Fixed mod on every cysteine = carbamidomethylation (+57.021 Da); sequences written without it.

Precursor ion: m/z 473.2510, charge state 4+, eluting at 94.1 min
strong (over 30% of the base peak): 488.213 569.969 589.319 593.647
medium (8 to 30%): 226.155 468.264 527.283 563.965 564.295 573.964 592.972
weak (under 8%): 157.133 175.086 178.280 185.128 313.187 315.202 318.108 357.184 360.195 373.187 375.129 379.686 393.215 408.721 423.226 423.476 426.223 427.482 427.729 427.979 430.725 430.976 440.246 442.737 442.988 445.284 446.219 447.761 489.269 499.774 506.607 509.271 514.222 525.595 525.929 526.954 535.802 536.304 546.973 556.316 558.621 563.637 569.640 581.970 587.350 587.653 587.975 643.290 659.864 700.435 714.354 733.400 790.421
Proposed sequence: LGW[Oxidation]DPKPGEGHLDALLR - 0.80
Measured neutral mass: 1888.975 Da
Peak assignments: y11^2 (589.319) | b4 (488.213) | y16^3 (592.972) | internal PK (226.155) | y15^3 (573.964) | y13^3 (468.264) | y8^2 (447.761) | internal AL (185.128) | y14^3 (506.607) | y5 (587.350) | y15^4 (430.725) | y11^3 (393.215) | internal W[Oxidation]D (318.108) | internal AL-CO (157.133) | y15^4 iso1 (430.976) | internal GW[Oxidation]D (375.129) | b6^2 (357.184) | internal PKPGE (509.271) | y6 (700.435) | b3 (373.187)

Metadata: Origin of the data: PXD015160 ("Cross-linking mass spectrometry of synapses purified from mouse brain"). Organism(s): Mus musculus. The sample: material: hippocampal synaptosomes; treatment: DSSO cross-linking. Digestion protease: trypsin. MS2 spectra: CID, acquired on LTQ Orbitrap.